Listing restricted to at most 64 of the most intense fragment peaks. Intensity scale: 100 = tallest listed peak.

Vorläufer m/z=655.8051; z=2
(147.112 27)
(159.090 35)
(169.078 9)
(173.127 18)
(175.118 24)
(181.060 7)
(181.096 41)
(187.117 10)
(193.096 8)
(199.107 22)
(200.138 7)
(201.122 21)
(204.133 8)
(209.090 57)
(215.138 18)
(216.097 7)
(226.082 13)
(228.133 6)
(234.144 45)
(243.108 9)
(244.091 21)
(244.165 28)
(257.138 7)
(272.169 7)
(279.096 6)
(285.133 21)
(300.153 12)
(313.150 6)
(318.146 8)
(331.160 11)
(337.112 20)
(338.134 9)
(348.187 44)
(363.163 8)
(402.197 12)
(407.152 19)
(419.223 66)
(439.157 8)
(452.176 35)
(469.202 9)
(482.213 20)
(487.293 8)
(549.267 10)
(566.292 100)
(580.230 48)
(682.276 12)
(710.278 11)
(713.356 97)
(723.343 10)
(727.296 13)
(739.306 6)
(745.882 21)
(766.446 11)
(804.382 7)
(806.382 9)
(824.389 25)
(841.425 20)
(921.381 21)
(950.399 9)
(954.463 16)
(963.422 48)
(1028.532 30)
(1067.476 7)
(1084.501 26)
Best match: EPENQFFANSK - 99%
PTMs: none
Formula: C58H83N15O20
Calculated mass: 1309.5939 Da
Matched intensity: 59%
Cleavages seen: 8 of 10
Measured neutral mass: 1309.596 Da
Peak annotations:
(147.112 27) [y1]
(159.090 35) [none]
(169.078 9) [none]
(173.127 18) [none]
(175.118 24) [none]
(181.060 7) [none]
(181.096 41) [none]
(187.117 10) [none]
(193.096 8) [none]
(199.107 22) [a2]
(200.138 7) [none]
(201.122 21) [none]
(204.133 8) [none]
(209.090 57) [b2-H2O]
(215.138 18) [none]
(216.097 7) [internal-EN-CO]
(226.082 13) [internal-EN-H2O]
(228.133 6) [none]
(234.144 45) [y2]
(243.108 9) [internal-NQ]
(244.091 21) [internal-EN]
(244.165 28) [none]
(257.138 7) [none]
(272.169 7) [none]
(279.096 6) [none]
(285.133 21) [none]
(300.153 12) [none]
(313.150 6) [none]
(318.146 8) [none]
(331.160 11) [y3-NH3]
(337.112 20) [none]
(338.134 9) [b3-H2O]
(348.187 44) [y3]
(363.163 8) [none]
(402.197 12) [y4-NH3]
(407.152 19) [none]
(419.223 66) [y4]
(439.157 8) [none]
(452.176 35) [b4-H2O]
(469.202 9) [internal-PENQ]
(482.213 20) [none]
(487.293 8) [none]
(549.267 10) [y5-NH3]
(566.292 100) [y5]
(580.230 48) [b5-H2O]
(682.276 12) [none]
(710.278 11) [none]
(713.356 97) [y6]
(723.343 10) [none]
(727.296 13) [b6-H2O]
(739.306 6) [none]
(745.882 21) [none]
(766.446 11) [none]
(804.382 7) [none]
(806.382 9) [none]
(824.389 25) [y7-NH3]
(841.425 20) [y7]
(921.381 21) [none]
(950.399 9) [none]
(954.463 16) [none]
(963.422 48) [b8]
(1028.532 30) [none]
(1067.476 7) [y9-NH3]
(1084.501 26) [y9]

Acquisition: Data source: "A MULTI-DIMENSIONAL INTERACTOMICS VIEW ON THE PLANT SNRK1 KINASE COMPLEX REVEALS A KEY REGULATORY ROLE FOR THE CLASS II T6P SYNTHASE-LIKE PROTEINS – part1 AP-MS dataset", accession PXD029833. Sample from Arabidopsis thaliana. Proteins were cut into peptides with trypsin.